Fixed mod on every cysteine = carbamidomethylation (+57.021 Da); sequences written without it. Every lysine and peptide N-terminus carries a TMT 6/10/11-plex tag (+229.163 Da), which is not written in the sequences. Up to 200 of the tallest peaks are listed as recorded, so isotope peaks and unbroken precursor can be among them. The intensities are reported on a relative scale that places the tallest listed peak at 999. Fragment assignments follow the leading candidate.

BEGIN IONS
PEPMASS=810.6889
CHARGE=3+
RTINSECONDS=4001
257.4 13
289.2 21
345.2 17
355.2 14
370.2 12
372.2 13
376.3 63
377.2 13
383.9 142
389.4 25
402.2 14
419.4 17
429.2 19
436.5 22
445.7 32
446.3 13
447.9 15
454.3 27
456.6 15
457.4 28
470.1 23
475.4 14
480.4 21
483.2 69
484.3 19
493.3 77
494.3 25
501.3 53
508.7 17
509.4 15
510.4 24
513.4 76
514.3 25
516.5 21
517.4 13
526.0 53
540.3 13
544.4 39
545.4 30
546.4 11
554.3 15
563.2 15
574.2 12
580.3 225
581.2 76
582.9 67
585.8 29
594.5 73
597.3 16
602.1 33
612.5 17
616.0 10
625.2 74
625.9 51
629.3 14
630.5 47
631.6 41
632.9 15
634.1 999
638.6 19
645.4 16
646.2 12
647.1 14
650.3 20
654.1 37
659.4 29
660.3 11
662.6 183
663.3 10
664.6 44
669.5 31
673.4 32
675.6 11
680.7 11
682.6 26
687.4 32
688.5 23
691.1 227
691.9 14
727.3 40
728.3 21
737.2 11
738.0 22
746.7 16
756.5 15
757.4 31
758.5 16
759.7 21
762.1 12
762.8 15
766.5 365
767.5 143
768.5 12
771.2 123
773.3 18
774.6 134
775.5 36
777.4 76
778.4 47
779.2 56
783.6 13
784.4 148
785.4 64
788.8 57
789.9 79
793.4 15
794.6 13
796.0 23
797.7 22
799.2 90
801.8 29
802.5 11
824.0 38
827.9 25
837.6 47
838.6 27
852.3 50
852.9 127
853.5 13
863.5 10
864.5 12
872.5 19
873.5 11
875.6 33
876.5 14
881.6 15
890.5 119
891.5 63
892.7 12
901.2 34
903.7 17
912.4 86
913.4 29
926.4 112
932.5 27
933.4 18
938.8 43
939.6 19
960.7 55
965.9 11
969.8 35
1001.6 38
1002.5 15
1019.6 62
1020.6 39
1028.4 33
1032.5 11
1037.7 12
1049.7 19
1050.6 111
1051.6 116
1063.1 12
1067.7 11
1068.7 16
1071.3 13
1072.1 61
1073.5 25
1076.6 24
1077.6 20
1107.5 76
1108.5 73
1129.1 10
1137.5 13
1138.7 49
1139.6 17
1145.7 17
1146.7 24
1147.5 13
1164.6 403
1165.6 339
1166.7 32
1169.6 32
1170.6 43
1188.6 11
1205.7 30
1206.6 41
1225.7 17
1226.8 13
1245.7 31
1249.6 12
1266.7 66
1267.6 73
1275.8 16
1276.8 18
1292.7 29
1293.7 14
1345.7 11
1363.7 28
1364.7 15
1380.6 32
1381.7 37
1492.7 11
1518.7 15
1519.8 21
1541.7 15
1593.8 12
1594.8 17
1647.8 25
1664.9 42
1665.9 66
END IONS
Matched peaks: 289.2 is y2; 383.9 is y7-H2O^2+; 493.3 is y4; 494.3 is y4 iso1; 501.3 is b3; 580.3 is y5; 581.2 is y5 iso1; 630.5 is b4; 634.1 is y11^2+; 662.6 is y12^2+; 691.1 is y13^2+; 727.3 is y6; 728.3 is y6 iso1; 771.2 is y14^2+; 777.4 is b5; 778.4 is b5 iso1; 784.4 is y7; 785.4 is y7 iso1; 890.5 is b6; 891.5 is b6 iso1; 912.4 is y8; 913.4 is y8 iso1; 926.4 is b15^2+; 1050.6 is b7; 1107.5 is b8; 1164.6 is b9; 1165.6 is b9 iso1; 1169.6 is y10; 1266.7 is y11; 1380.6 is y13
Ranking:
1. GDVEM[+15.9949]LCGGPPCQGFSGM[+15.9949]NR (confidence 0.99)
Modifications: oxidation on M5 and oxidation on M18 | Precursor error: +0.6 ppm | Share of listed intensity explained: 44% | Cleavages seen: 14 of 19 | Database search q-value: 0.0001 | Source protein: DNA (cytosine-5)-methyltransferase 1 (DNMT1, P26358) | Protein's organism: Homo sapiens | Measured neutral mass: 2429.045 Da

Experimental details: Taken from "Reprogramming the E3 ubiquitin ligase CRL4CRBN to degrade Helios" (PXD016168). Species: Homo sapiens. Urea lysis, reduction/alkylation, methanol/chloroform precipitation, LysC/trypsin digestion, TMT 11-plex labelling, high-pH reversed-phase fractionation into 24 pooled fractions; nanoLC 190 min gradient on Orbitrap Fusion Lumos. Sample conditions: run type: fraction series; strain: Jurkat; material: cells; health: T-cell acute lymphoblastic leukemia cell line; time: 4 hours; tmt channels: vehicle (DMSO) x3, ALV1 1 µM, ALV2 1 µM; fraction: 14. enzyme=trypsin. How were the spectra acquired? On Orbitrap Fusion Lumos, using CID. Fragments were measured at unit resolution, so match them within 0.5 m/z.